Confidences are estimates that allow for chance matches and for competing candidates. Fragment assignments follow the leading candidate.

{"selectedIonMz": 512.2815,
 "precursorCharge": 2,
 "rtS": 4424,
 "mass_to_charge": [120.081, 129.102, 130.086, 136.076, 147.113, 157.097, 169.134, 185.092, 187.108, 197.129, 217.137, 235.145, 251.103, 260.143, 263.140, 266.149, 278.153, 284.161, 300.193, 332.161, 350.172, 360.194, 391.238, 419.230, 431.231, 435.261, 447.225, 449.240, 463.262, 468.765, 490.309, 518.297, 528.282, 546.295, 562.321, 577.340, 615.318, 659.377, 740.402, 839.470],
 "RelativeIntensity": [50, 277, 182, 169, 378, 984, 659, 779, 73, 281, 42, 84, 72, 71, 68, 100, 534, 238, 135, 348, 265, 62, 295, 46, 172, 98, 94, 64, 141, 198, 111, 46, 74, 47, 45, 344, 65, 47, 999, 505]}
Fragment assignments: 147.11 = y_1 +K; 278.15 = y_2 +M; 391.24 = y_3 +I; 490.31 = y_4 +V; 577.34 = y_5 +S; 740.40 = y_6 +Y; 839.47 = y_7 +V; 468.77 = y_8^2+ +P; 185.09 = b_2 +SP; 284.16 = b_3 +V; 447.23 = b_4 +Y; 129.10 = y_1-H2O; 130.09 = y_1-NH3; 260.14 = y_2-H2O; 266.15 = b_3-H2O; 615.32 = b_6-H2O; 157.10 = a_2; 419.23 = a_4; 169.13 = PV-CO internal; 187.11 = SV internal; 197.13 = PV internal; 235.15 = VY-CO internal; 251.10 = YS internal; 263.14 = VY internal; 300.19 = SVI internal; 332.16 = VYS-H2O internal; 350.17 = VYS internal; 360.19 = PVY internal; 431.23 = SVIM internal; 449.24 = VYSV internal; 546.30 = PVYSV internal; 659.38 = PVYSVI internal; 136.08 = immonium Y
Peptide: SPVYSVIMK, confident, 99%
PTMs: none
Chemical formula: C47H78N10O13S
Share of listed intensity explained: 95%
Bond coverage: 8 of 8
Protein: Egg-specific protein (693022, Q17219)
Location: 108-116
Protein's organism: Bombyx mori
Residues the ladder does not order: none

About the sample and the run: Origin (species): Bombyx mori. Sample details: material: whole animal; time: egg, freshly laid (white); stage: egg. Protease: trypsin. MS2 spectra: HCD, acquired on Orbitrap Exploris 480.